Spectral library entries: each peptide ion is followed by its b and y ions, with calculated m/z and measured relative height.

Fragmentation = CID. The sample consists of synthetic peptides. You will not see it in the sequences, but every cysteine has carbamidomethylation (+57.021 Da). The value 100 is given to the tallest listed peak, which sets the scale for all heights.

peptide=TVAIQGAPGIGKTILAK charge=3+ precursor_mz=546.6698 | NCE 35
166.121	1	y3++
201.123	10	b2
218.150	1	y2
272.160	7	b3
273.186	1	y5++
331.234	1	y3
337.234	1	y6++
365.745	1	y7++
385.245	5	b4
422.287	1	y8++
444.318	1	y4
450.797	1	y9++
499.324	4	y10++
513.303	5	b5
534.842	4	y11++
545.366	1	y5
563.353	19	y12++
570.325	1	b6
597.846	1	b13++
627.382	44	y13++
641.362	1	b7
654.388	1	b14++
673.461	1	y6
683.924	22	y14++
710.930	2	b15++
719.443	100	y15++
730.482	1	y7
738.414	1	b8
746.448	1	b16++
768.977	1	y16++
795.436	1	b9
843.566	1	y8
900.588	1	y9
908.520	1	b10
965.541	1	b11
997.640	1	y10
1068.678	1	y11
1093.636	1	b12
1125.699	1	y12
1253.758	1	y13

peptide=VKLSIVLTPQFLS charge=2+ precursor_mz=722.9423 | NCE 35
219.134	2	y2
228.171	2	b2
341.255	2	b3
366.202	2	y3
428.287	2	b4
476.315	1	b9++
494.261	2	y4
540.345	2	b10++
541.371	37	b5
591.314	100	y5
613.879	24	b11++
640.439	38	b6
670.421	46	b12++
673.408	3	y12++
692.361	85	y6
753.523	86	b7
805.445	25	y7
854.571	89	b8
904.514	29	y8
951.624	1	b9
1017.598	2	y9
1079.682	9	b10
1104.630	1	y10
1217.714	10	y11
1226.751	13	b11
1339.835	1	b12
1345.809	1	y12

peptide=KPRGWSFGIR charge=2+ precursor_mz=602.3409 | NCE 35
175.119	16	y1
226.155	4	b2
288.203	4	y2
290.166	1	y5++
313.182	1	b5++
345.224	4	y3
382.256	14	b3
383.206	6	y6++
430.232	3	b7++
439.278	3	b4
458.743	7	b8++
489.767	70	y8++
492.293	14	y4
515.285	31	b9++
538.293	55	y9++
579.325	26	y5
625.357	5	b5
712.389	5	b6
765.404	11	y6
822.426	100	y7
859.457	10	b7
916.479	17	b8
978.527	3	y8
1029.563	45	b9
1075.580	7	y9

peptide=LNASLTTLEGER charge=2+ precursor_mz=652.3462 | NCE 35
228.134	13	b2
299.171	10	b3
304.162	3	y2
361.183	25	y3
386.203	6	b4
403.206	1	y7++
459.748	1	y8++
490.226	36	y4
499.287	18	b5
538.783	5	y10++
595.804	7	y11++
600.335	9	b6
603.310	23	y5
701.383	4	b7
704.357	39	y6
805.405	100	y7
814.467	11	b8
918.489	28	y8
943.509	11	b9
1000.531	2	b10
1005.521	39	y9
1076.558	40	y10
1129.573	4	b11
1190.601	2	y11